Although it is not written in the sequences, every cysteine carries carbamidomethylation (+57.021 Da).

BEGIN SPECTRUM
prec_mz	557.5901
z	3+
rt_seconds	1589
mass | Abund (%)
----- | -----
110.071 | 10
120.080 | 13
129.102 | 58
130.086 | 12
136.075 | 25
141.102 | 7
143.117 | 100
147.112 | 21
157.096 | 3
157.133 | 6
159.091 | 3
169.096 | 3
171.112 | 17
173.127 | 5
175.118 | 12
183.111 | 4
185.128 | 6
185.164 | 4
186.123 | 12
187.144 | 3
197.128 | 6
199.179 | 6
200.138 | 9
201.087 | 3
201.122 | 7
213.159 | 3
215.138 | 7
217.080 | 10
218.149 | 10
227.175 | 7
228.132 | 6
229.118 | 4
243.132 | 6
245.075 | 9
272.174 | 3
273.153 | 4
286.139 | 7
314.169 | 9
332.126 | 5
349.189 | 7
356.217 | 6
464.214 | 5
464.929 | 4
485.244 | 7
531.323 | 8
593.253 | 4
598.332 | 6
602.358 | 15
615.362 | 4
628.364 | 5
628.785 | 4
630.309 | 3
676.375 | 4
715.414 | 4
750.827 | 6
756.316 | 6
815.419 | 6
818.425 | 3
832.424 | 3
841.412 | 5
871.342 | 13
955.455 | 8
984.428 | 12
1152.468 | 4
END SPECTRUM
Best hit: GIDESGKIDYDEMAK
Confidence: 0.98
Modified residues: none; Elemental formula: C70H111N17O28S; Theoretical neutral mass: 1669.7505 Da; Precursor mass error: -1.2 ppm; Explained intensity: 60%; Backbone bonds with an ion: 10 of 14; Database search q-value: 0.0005; Precursor neutral mass: 1669.748 Da; Specificity: one end was not made by the enzyme
Annotated peaks:
- 129.10: y1-18
- 130.09: y1-17
- 136.08: immonium Y
- 143.12: a2
- 147.11: y1
- 171.11: b2
- 186.12: int GK
- 200.14: y2-18
- 201.12: y2-17
- 217.08: int ES
- 218.15: y2
- 229.12: int ID
- 245.08: int DE
- 273.15: int SGK
- 286.14: b3
- 332.13: int EMA
- 349.19: y3
- 593.25: y5
- 628.79: y11^2+
- 750.83: y13^2+
- 756.32: y6
- 871.34: y7
- 984.43: y8

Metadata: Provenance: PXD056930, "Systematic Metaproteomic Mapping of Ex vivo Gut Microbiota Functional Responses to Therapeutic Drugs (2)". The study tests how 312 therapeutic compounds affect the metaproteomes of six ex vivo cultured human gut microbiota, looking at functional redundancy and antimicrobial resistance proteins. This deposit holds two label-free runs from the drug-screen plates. Sample details: organism: human gut metagenome; material: feces (ex vivo cultured gut microbiota). Proteolysis was carried out with trypsin. Acquisition details: instrument Orbitrap Exploris 480, fragmentation HCD.